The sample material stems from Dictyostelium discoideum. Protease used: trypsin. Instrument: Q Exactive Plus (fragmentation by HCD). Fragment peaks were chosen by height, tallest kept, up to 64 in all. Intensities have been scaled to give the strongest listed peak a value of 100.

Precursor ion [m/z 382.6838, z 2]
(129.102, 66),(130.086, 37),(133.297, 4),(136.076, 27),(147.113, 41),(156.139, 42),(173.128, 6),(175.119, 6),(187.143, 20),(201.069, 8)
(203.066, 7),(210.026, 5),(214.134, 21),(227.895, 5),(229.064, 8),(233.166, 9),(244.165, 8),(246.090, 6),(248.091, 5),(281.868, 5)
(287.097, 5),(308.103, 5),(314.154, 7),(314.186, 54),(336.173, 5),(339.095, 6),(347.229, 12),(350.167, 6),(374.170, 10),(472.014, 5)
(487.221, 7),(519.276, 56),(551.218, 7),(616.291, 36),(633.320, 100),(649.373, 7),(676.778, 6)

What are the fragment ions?
129.10 (y1-18) | 130.09 (y1-17) | 147.11 (y1) | 203.07 (internal-DS) | 229.06 (b2-17) | 246.09 (b2) | 287.10 (internal-NGD) | 347.23 (y3) | 374.17 (prec-17(2+)) | 519.28 (y5) | 616.29 (y6-17) | 633.32 (y6)

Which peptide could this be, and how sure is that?
MNGDSLK
Estimated confidence: 90%

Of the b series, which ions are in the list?
b2.

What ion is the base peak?
m/z 633.320 represents y6, namely the last 6 residues (NGDSLK), charge 1+.

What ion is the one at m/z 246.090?
m/z 246.090 is assigned as b2, that is, the first 2 residues (MN), charge 1+.